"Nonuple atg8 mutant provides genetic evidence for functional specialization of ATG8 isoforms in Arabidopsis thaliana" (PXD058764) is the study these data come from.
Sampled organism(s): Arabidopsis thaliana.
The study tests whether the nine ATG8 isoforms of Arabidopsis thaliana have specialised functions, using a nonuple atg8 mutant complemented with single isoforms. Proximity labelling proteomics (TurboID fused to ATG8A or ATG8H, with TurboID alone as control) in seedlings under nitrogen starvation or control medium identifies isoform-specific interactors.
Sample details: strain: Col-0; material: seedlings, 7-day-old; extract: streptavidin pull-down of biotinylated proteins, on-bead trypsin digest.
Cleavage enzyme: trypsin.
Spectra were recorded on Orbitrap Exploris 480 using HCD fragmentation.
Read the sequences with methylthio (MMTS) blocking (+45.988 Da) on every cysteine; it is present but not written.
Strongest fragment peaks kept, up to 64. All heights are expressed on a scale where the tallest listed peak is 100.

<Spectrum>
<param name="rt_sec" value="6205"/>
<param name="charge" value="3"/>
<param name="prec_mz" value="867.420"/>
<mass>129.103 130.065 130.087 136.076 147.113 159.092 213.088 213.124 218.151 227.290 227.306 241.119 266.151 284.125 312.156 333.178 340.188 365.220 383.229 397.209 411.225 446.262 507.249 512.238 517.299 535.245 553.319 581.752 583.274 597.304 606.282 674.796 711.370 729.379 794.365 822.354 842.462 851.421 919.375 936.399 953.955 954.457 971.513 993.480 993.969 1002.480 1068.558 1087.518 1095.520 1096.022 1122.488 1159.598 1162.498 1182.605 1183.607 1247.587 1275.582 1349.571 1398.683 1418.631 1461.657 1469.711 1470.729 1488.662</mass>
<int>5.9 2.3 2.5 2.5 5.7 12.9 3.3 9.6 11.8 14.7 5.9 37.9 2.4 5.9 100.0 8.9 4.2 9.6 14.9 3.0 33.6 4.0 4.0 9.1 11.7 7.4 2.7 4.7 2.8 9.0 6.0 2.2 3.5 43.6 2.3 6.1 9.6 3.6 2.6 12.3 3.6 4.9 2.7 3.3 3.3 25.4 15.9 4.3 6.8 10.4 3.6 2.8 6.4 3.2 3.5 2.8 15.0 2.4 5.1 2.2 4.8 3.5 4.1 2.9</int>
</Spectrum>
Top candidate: (+26.02)-VDAVWPGWGHASENPELPDALDAK
Estimated probability: 90%
PTMs: an acetaldehyde adduct on the N-terminus | Backbone bonds with an ion: 17 of 23 | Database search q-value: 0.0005 | Precursor neutral mass: 2599.238 Da | Residues whose order the peaks leave open: V1-D2, G7-H10, S12-E13, P18-D19
Annotated peaks:
mz,ion
129.103,y1-H2O
130.087,y1-NH3
147.113,y1
159.092,imm. W
213.088,int PD
213.124,a2
218.151,y2
241.119,b2
284.125,int PDA
312.156,b3
333.178,y3
340.188,int PEL
383.229,a4
397.209,int LPDA
411.225,b4
446.262,y4
512.238,int PDALD
517.299,y5
535.245,int PGWGH
583.274,int PDALDA
597.304,b5
606.282,int PGWGHA
711.370,y7-H2O
729.379,y7
842.462,y8
953.955,y18++
954.457,y18++ 13C
971.513,y9
993.480,y19-H2O++
993.969,y19-NH3++
1002.480,y19++
1068.558,y10
1095.520,y20++
1096.022,y20++ 13C
1182.605,y11
1183.607,y11 13C
1398.683,y13
1469.711,y14